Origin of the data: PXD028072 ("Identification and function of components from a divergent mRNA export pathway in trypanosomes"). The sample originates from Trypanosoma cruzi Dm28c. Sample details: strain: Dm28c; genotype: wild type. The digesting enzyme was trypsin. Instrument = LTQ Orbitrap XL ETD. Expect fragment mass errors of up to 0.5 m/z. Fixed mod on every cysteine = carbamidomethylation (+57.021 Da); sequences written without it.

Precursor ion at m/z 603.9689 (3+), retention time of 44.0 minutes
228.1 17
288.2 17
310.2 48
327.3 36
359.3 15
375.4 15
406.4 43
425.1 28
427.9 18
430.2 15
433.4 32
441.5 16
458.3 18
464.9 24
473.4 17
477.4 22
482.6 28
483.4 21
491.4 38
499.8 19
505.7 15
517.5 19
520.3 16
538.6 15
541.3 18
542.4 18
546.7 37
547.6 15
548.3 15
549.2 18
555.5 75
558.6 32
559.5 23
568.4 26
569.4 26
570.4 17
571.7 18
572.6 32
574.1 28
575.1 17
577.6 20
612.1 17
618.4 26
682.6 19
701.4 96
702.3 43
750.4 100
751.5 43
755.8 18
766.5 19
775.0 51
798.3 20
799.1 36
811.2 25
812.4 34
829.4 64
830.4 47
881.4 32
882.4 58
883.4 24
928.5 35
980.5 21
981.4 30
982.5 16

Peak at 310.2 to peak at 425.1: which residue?
The observed gap, 114.9, agrees with the residue mass of aspartate (D), 115.0.

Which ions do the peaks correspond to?
* 310.2 = y2+ +YK
* 425.1 = y3+ +D
* 701.4 = y5+ +IY
* 829.4 = y6+ +Q
* 928.5 = y7+ +V
* 464.9 = y7++
* 775.0 = y13++
* 406.4 = b7++
* 882.4 = b8+ +A
* 981.4 = b9+ +V
* 491.4 = b9++
* 555.5 = b10++ +Q
* 612.1 = b11++ +I
* 441.5 = y11+++ or b8++
* 702.3 = y5+ M+1
* 883.4 = b8+ M+1
* 982.5 = b9+ M+1

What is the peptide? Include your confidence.
* FNVQHNAAVQIYDYK [99%]

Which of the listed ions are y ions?
y2, y3, y5, y6, y7 and y13.

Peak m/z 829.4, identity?
The peak at m/z 829.4 is y6+: the last 6 residues (QIYDYK), charge 1+.

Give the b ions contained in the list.
b7, b8, b9, b10 and b11.

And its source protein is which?
Major vault protein (Tc00.1047053510353.10, Q4CUM2), residues 452 to 466; it is shared, with other genes numbering 1.